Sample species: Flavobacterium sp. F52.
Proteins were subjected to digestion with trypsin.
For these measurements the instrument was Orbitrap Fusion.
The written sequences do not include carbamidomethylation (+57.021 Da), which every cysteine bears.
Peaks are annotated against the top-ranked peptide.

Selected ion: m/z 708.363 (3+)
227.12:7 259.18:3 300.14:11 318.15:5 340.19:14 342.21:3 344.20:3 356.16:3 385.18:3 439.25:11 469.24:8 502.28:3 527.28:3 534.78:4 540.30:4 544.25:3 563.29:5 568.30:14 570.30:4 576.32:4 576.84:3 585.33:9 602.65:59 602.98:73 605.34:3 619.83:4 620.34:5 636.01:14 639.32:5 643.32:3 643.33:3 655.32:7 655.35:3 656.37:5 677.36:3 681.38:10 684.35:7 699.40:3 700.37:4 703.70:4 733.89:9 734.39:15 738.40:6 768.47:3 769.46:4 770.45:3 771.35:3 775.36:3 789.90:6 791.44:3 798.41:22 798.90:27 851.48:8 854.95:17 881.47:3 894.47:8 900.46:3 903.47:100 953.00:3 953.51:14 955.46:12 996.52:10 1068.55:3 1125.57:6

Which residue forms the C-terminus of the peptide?
H, histidine.

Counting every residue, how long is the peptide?
The peptide is 19 residues long.

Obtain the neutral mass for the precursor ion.
Take the m/z, subtract 1.00728, multiply what remains by 3, and you get 2122.067 Da.

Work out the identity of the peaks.
227.12,y2 +AH
356.16,y3 +E
469.24,y4 +L
655.32,y5 +W
955.46,y8 +GKD
1068.55,y9 +L
534.78,y9^2
1125.57,y10 +G
563.29,y10^2
619.83,y11^2 +L
684.35,y12^2 +E
733.89,y13^2 +V
798.41,y14^2 +E
854.95,y15^2 +L
903.47,y16^2 +P
602.65,y16^3
953.00,y17^2 +V
996.52,y18^2 +S
318.15,b3 +MSV
789.90,y14-NH3^2
894.47,y16-H2O^2
300.14,b3-H2O
639.32,b6-H2O
340.19,PLE internal
439.25,VPLE internal
568.30,PLEVE internal
681.38,PLEVEL internal
602.98,y16^3 M+1
734.39,y13^2 M+1
798.90,y14^2 M+1

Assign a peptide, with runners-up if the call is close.
MSVPLEVELGLGKDWLEAH (prob. 0.99)